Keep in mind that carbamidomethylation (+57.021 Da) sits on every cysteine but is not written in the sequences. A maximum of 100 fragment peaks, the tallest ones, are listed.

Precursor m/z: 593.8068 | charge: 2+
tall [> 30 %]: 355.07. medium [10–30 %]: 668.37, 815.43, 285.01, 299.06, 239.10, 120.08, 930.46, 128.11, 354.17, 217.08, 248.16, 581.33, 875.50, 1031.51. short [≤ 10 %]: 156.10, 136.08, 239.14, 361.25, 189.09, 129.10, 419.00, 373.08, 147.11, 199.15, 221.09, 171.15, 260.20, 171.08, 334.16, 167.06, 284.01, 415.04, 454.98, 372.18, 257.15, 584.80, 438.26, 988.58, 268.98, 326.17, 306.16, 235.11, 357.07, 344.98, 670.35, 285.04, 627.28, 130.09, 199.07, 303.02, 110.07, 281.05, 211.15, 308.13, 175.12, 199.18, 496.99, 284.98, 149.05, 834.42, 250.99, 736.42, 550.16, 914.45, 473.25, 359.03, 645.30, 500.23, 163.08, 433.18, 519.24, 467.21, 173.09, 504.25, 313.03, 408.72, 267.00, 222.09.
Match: [Acetyl]-LTDFSGYLTK
Certainty: 99%
Next best: -
Chemical formula: C55H83N11O18
Calculated mass: 1185.5918 Da
Error: +6.1 ppm
Matched intensity: 40%
Cleavages seen: 8 of 9
Species: Homo sapiens
Precursor neutral mass: 1185.599 Da
Order taken from the database: G6-Y7
Peaks accounted for: 668.37 y(6), 815.43 y(7), 120.08 imm(F), 930.46 y(8), 128.11 a(1), 354.17 b(3)-H2O, 248.16 y(2), 581.33 y(5), 1031.51 y(9), 156.10 b(1), 136.08 imm(Y), 239.14 b(2)-H2O, 361.25 y(3), 129.10 y(1)-H2O, 147.11 y(1), 372.18 b(3), 257.15 b(2), 584.80 prec-H2O++, 326.17 y(6)-NH3++, 130.09 y(1)-NH3, 308.13 internal-SGY, 645.30 b(6)-H2O, 519.24 b(4)

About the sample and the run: The sample comes from Homo sapiens. Fragmentation technique: HCD.